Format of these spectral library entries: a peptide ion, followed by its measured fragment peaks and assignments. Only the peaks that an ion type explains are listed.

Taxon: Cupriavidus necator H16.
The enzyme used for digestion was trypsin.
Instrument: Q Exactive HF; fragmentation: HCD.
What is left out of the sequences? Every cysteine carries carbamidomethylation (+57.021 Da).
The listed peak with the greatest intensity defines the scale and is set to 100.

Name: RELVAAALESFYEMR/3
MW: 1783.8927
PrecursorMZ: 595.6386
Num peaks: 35
136.076 12 immonium Y
157.134 5 internal-AL-CO
158.092 3 y1-NH3+
175.119 14 y1+
185.129 4 internal-AL
199.071 4 internal-ES-H2O
207.113 7 internal-SF-CO
215.139 6 internal-EL-CO
217.082 2 internal-ES
235.107 2 internal-SF
243.134 9 internal-EL
289.133 3 y2-NH3+
306.160 19 y2+
320.692 8 b6++
356.211 11 b7++
412.753 3 b8++
435.202 13 y3+
498.305 5 b4+
569.341 20 b5+
598.266 36 y4+
612.383 5 a6+
640.378 43 b6+
683.420 17 a7+
711.415 100 b7+
745.334 25 y5+
796.504 9 a8+
814.350 2 y6-H2O+
824.499 25 b8+
832.366 57 y6+
943.398 12 y7-H2O+
953.546 7 b9+
961.409 43 y7+
1022.565 8 b10-H2O+
1040.576 3 b10+
1074.492 9 y8+
Confidence: firm, 99%